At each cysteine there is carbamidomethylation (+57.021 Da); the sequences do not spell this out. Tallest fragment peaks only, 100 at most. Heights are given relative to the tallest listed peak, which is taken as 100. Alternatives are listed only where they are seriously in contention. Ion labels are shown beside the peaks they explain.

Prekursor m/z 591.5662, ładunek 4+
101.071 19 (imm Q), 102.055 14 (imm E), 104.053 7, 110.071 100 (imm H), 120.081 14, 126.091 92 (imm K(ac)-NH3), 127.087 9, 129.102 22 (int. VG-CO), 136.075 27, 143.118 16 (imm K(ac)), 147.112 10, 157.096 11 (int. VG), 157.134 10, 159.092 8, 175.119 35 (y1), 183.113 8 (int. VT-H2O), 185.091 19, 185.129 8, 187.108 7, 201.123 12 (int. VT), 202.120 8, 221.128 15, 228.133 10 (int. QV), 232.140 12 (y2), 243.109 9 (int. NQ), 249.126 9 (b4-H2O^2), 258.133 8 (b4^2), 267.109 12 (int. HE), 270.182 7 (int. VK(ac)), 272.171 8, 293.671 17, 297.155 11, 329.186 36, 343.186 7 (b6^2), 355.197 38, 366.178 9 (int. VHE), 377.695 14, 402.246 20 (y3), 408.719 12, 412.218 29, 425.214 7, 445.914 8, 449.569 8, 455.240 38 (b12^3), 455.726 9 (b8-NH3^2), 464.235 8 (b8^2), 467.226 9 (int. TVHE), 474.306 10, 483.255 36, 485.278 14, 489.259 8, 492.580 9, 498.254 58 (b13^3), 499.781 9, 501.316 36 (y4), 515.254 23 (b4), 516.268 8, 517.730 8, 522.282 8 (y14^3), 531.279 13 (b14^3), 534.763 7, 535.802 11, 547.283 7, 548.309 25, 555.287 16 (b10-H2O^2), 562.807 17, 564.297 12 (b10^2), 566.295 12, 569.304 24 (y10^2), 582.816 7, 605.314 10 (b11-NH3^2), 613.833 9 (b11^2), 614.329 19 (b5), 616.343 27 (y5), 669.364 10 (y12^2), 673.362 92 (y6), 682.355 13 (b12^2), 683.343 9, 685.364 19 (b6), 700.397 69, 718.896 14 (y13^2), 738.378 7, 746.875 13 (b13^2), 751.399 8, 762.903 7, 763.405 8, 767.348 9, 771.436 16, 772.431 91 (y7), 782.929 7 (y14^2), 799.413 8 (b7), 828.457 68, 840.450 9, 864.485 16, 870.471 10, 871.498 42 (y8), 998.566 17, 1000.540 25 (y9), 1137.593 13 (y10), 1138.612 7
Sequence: RDKDVANQVTVHEVVGDVK(ac)GR
Est. probability: 99%
Other candidates: none
Chemical formula: C99H167N33O34 | Theoretical neutral mass: 2362.2353 Da | Error: +0.2 ppm | Matched intensity: 58% | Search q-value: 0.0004 | Organism: Streptomyces coelicolor

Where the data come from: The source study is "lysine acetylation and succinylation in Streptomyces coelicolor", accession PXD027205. The sample was prepared from Streptomyces coelicolor. The sample: strain: M145; material: mycelium cells; medium: TSB with 50 mM glucose; time: log phase, 2 days. The proteins underwent trypsin digestion. Spectra from Q Exactive HF-X, fragmentation method HCD.